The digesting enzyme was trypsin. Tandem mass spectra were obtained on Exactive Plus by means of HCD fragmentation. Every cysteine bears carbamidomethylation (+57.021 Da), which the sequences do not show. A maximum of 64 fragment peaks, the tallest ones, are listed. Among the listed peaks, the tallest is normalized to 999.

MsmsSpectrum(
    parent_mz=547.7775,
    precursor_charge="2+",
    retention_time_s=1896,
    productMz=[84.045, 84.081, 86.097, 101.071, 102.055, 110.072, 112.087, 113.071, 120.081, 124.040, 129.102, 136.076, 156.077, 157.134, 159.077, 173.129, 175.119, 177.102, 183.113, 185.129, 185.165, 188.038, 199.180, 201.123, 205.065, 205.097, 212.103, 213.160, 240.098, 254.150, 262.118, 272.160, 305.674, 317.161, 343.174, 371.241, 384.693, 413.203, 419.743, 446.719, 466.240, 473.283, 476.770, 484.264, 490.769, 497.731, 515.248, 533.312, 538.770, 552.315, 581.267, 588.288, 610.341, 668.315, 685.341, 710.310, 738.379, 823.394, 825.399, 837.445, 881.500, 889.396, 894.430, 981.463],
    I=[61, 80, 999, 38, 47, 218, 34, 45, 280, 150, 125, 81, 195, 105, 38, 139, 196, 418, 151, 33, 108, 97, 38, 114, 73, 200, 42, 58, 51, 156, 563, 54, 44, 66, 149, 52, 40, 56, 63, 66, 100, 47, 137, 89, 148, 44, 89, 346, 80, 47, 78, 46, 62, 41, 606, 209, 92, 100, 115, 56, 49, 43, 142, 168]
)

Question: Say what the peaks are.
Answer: 175.119: y1 | 466.240: y3 | 581.267: y4 | 710.310: y5 | 823.394: y6 | 894.430: y7 | 981.463: y8 | 201.123: b2 | 272.160: b3 | 183.113: b2-H2O | 254.150: b3-H2O | 173.129: a2 | 538.770: precursor-H2O++ | 84.045: imm E-H2O | 86.097: imm L/I | 101.071: imm Q | 102.055: imm E | 112.087: imm R-NH3 | 136.076: imm Y

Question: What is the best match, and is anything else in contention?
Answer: ISAIEDQYR (prob. 99%)
Probably mixed in: GFGM[Oxidation]PFREH (2+), giving 156.077: y1 | 205.097: b2 | 262.118: b3 | 588.288: y4 | 685.341: y5 | 889.396: y7